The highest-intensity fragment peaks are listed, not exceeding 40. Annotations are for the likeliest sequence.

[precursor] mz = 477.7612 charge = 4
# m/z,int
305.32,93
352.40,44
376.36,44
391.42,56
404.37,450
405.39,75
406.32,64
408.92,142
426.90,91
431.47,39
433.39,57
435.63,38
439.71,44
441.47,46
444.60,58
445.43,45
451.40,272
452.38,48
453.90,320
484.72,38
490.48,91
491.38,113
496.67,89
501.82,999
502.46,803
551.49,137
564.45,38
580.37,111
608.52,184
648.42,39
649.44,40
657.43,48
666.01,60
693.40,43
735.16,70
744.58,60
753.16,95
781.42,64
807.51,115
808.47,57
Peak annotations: 376.36 (a1), 404.37 (b1), 405.39 (b1 13C), 408.92 (y4++), 433.39 (y1-H2O), 451.40 (y1), 452.38 (y1 13C), 453.90 (b6++), 491.38 (b2), 501.82 (y6++), 551.49 (y7++), 608.52 (y8++), 666.01 (y9++), 693.40 (b4), 753.16 (y11++), 807.51 (b5), 808.47 (b5 13C)
ID: [+304.2054]-VSSDNVADLHDK[+304.2054]
Match confidence: 99%
Mods: an iTRAQ 8-plex tag on the N-terminus and an iTRAQ 8-plex tag on K12; Calculated monoisotopic mass: 1907.0210 Da; Precursor mass error: -2.8 ppm; Matched intensity: 60%; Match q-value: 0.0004; Source protein: Proteasome subunit beta type-5 (Psmb5, P28075); Observed mass: 1907.016 Da

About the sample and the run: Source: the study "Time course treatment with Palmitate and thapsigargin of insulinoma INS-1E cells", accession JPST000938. Sample organism: Rattus rattus. Sample details: material: INS-1E insulinoma cells; strain: INS-1E. Digestion was done with trypsin. MS2 spectra: CID, acquired on LTQ Orbitrap Velos. Fragment masses are of low resolution, good to about 0.5 m/z.